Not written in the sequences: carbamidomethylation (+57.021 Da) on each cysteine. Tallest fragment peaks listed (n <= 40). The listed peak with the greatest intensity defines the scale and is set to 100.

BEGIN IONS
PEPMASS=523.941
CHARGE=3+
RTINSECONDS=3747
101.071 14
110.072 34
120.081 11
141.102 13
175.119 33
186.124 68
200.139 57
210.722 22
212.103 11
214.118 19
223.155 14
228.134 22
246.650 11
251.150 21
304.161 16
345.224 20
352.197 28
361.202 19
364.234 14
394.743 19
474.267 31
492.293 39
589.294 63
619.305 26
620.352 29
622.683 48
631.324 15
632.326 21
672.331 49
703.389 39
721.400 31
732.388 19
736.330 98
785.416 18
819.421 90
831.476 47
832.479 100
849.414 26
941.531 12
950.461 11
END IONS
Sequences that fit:
  HILQQTLM(ox)DEGLR - 99%
Monoisotopic mass: 1568.7981 Da
Share of listed intensity explained: 50%
Source protein: NGFI-A-binding protein 2 (NAB2, Q15742)
Position in protein: 453-465
Order taken from the database: H1-I2, G11-L12
Peak annotations:
736.330: y6
589.294: y5
672.331: y6-CH4SO
492.293: b4
703.389: b6-H2O
110.072: immonium H
175.119: y1
721.400: b6
474.267: y4
620.352: b5
352.197: b6-H2O^2
849.414: y7
251.150: b2
345.224: y3
361.202: b6^2
785.416: y7-CH4SO
223.155: a2
101.071: immonium Q
364.234: b3
246.650: b4^2
950.461: y8

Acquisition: Source organism: Homo sapiens. The protein sample was treated with trypsin for digestion. Precursor fragmentation: HCD.